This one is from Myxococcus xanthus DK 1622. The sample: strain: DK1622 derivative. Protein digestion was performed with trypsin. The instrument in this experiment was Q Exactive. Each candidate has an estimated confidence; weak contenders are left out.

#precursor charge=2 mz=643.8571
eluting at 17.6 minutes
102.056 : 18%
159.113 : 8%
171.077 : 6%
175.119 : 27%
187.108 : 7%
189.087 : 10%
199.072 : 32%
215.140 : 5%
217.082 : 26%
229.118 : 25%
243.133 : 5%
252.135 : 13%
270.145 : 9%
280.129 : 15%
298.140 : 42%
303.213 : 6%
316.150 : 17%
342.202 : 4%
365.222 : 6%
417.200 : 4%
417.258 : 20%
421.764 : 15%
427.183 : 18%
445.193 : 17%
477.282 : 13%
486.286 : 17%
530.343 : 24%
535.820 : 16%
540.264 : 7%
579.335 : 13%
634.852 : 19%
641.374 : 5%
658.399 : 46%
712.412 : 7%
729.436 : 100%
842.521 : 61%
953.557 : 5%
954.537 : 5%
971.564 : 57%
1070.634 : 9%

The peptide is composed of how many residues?
11 residues.

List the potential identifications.
* ESVELAQINKR (99%)

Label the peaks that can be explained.
a(1) at 102.056, internal SV-CO at 159.113, y(1) at 175.119, internal SV at 187.108, a(2) at 189.087, b(2)-H2O at 199.072, internal EL-CO at 215.140, b(2) at 217.082, internal VE at 229.118, internal EL at 243.133, b(3)-H2O at 298.140, y(2) at 303.213, b(3) at 316.150, internal VEL at 342.202, y(6)++ at 365.222, a(4) at 417.200, y(3) at 417.258, y(7)++ at 421.764, b(4)-H2O at 427.183, b(4) at 445.193, y(8)-H2O++ at 477.282, y(8)++ at 486.286, y(4) at 530.343, y(9)++ at 535.820, b(5)-H2O at 540.264, y(10)++ at 579.335, precursor-H2O++ at 634.852, y(5)-NH3 at 641.374, y(5) at 658.399, y(6)-NH3 at 712.412, y(6) at 729.436, y(7) at 842.521, y(8)-H2O at 953.557, y(8)-NH3 at 954.537, y(8) at 971.564, y(9) at 1070.634